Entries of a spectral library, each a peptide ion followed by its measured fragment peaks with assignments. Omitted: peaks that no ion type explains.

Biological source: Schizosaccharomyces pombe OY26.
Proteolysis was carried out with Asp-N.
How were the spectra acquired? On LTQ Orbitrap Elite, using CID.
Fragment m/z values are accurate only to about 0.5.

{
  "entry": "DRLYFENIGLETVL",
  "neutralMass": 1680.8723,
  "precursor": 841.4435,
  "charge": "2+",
  "Mz": [548.3, 611.3, 667.4, 695.2, 696.3, 726.5, 776.1, 938.4, 939.5, 1051.5, 1052.5, 1108.5, 1221.6, 1222.6, 1350.6, 1351.7, 1433.7, 1451.6],
  "abundance": [17, 31, 15, 46, 15, 100, 94, 20, 12, 83, 46, 22, 41, 17, 29, 22, 10, 12],
  "label": ["b4", "b10++", "a5", "b5", "b5 isotope", "b12++", "b13++", "b7", "b7 isotope", "b8", "b8 isotope", "b9", "b10", "b10 isotope", "b11", "b11 isotope", "b12-H2O", "b12"]
}
Reliability: firm, 99%